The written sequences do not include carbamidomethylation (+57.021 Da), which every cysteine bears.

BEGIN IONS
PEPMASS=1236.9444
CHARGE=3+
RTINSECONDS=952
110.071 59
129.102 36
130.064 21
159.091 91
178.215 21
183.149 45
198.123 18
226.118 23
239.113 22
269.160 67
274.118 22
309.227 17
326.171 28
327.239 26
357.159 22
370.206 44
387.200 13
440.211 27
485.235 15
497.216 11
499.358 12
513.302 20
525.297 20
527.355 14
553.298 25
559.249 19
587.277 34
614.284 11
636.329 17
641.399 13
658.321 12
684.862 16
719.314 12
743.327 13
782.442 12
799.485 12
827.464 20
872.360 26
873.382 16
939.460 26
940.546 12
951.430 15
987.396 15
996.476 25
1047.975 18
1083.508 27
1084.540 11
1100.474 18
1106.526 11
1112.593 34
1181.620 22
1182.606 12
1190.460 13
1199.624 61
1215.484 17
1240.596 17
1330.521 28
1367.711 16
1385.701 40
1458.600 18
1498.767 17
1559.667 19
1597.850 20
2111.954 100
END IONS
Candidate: KVVSLNGELGDSWIVPLDNLTKDDLDEEEDTHL
Assignment confidence: 0.99
Other candidates: none in contention
Theoretical neutral mass: 3707.8054 Da | Precursor error: +1.6 ppm | Matched intensity: 67% | Bond coverage: 23 of 32 | Neutral mass: 3707.811 Da | Residues the ladder does not order: K1-V3, S4-L5, G7-E8, G10-D11, P16-L17, D18-L20, H32-L33
Matched peaks:
- y_2, 269.16
- y_3, 370.21
- y_4, 485.24
- y_5, 614.28
- y_6, 743.33
- y_7, 872.36
- y_8, 987.40
- y_9, 1100.47
- y_10, 1215.48
- y_11, 1330.52
- y_12, 1458.60
- y_13, 1559.67
- y_16++, 951.43
- y_18, 2111.95
- b_3, 327.24
- b_5, 527.36
- b_6, 641.40
- b_8, 827.46
- b_9, 940.55
- b_11, 1112.59
- b_12, 1199.62
- b_13, 1385.70
- b_14, 1498.77
- b_15, 1597.85
- y_18-NH3++, 1047.98
- b_3-H2O, 309.23
- b_12-H2O, 1181.62
- b_12-NH3, 1182.61
- b_13-H2O, 1367.71
- a_5, 499.36
- int(TH), 239.11
- int(SW), 274.12
- int(PLD), 326.17
- int(SWI), 387.20
- int(PLDN), 440.21
- int(PLDNL), 553.30
- Imm-H, 110.07
- Imm-W, 159.09

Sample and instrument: Peptides were produced with trypsin as the protease. Instrument for these spectra: Orbitrap Fusion Lumos.